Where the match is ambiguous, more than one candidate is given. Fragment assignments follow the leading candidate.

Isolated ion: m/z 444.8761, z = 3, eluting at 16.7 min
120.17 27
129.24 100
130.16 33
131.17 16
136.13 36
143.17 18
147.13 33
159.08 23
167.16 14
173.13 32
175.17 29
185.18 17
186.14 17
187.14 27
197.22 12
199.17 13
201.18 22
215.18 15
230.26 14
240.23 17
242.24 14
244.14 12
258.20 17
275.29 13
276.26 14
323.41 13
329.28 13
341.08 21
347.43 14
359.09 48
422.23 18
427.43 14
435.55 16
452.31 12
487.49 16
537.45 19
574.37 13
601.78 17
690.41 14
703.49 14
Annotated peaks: 147.13 -> y1 +K | 275.29 -> y2 +K | 422.23 -> y3 +F | 537.45 -> y4 +D | 258.20 -> b2 +KE | 187.14 -> b3++ +D | 240.23 -> b2-H2O | 230.26 -> a2 | 120.17 -> immonium F | 136.13 -> immonium Y
ID: KEDMEYDFKK
Assignment confidence: 99%
PTMs: none
Monoisotopic mass: 1331.6068 Da
Explained intensity: 26%
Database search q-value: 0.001
Order not shown by the fragments: K1-E2, M4-Y6

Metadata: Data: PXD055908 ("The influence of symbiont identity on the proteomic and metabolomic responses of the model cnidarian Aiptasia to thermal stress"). Sampled organism(s): Exaiptasia diaphana. Recorded for this sample: material: host tissue fraction (symbionts removed). The enzyme used for digestion was trypsin. Tandem mass spectra were obtained on Orbitrap Fusion Lumos by means of HCD fragmentation. Fragments were measured at unit resolution, so match them within 0.5 m/z.